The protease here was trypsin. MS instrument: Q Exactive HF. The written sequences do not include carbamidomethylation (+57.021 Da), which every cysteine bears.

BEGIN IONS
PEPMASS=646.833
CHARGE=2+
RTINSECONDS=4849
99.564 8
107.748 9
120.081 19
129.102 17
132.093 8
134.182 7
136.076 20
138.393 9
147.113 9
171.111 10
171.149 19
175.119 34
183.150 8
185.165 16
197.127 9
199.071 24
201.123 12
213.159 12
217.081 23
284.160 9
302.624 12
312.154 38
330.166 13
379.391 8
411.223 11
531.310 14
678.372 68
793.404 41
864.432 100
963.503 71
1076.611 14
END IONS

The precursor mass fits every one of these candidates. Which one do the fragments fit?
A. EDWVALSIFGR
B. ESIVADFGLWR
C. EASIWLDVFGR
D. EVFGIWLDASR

Answer: B
Matched ions (b and y): 1 for A, 8 for B, 1 for C and 1 for D.

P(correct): 0.99
Fragment matches:
175.119  y1
531.310  y4
678.372  y5
793.404  y6
864.432  y7
963.503  y8
217.081  b2
330.166  b3
199.071  b2-18
312.154  b3-18
411.223  b4-18
171.111  internal-VA
185.165  internal-IV-28
201.123  internal-SI
213.159  internal-IV
120.081  Imm-F